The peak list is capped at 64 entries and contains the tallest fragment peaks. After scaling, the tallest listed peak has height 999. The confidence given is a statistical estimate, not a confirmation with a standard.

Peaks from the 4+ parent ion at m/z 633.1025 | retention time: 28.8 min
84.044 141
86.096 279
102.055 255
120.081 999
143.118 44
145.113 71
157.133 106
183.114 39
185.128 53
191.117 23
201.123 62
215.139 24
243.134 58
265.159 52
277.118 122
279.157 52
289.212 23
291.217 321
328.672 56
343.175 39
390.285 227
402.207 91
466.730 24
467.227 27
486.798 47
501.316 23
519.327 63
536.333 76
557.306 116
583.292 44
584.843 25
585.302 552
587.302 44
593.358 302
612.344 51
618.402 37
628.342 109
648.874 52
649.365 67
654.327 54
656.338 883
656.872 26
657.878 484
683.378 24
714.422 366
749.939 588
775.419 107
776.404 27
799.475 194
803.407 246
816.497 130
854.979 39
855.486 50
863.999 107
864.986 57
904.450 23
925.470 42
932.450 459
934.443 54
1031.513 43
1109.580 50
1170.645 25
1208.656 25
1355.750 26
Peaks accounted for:
| m/z | ion |
|---|---|
| 84.04 | imm. E-H2O |
| 86.10 | imm. L/I |
| 102.06 | imm. E |
| 120.08 | imm. F |
| 157.13 | int(AL-CO) |
| 183.11 | int(TV-H2O) |
| 185.13 | int(AL) |
| 201.12 | int(TV) |
| 215.14 | int(EL-CO) |
| 243.13 | int(EL) |
| 277.12 | int(FE) |
| 291.22 | y1+ |
| 343.18 | b2+ |
| 390.29 | y2+ |
| 486.80 | y7++ |
| 501.32 | y3-H2O+ |
| 519.33 | y3+ |
| 536.33 | y8++ |
| 557.31 | a4+ |
| 584.84 | y9-NH3++ |
| 585.30 | b4+ |
| 593.36 | y9++ |
| 618.40 | y4+ |
| 628.34 | a5+ |
| 648.87 | y10-H2O++ |
| 649.37 | y10-NH3++ |
| 656.34 | b5+ |
| 657.88 | y10++ |
| 714.42 | y11++ |
| 749.94 | y12++ |
| 799.48 | y13++ |
| 803.41 | b6+ |
| 816.50 | y6+ |
| 855.49 | y14-NH3++ |
| 864.00 | y14++ |
| 904.45 | a7+ |
| 932.45 | b7+ |
| 1031.51 | b8+ |
Putative IDs: {"[+144.1021]-S[-18.0106]ELEAFEVALENVRPTVEVK[+144.1021]": "more likely than not, 75%", "[+144.1021]-SE[-18.0106]LEAFEVALENVRPTVEVK[+144.1021]": "less likely, 10%", "other": "less likely, 15%"}
Measured neutral mass: 2528.381 Da

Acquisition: Experimental condition: organism: Helicobacter pylori. The proteins underwent trypsin digestion.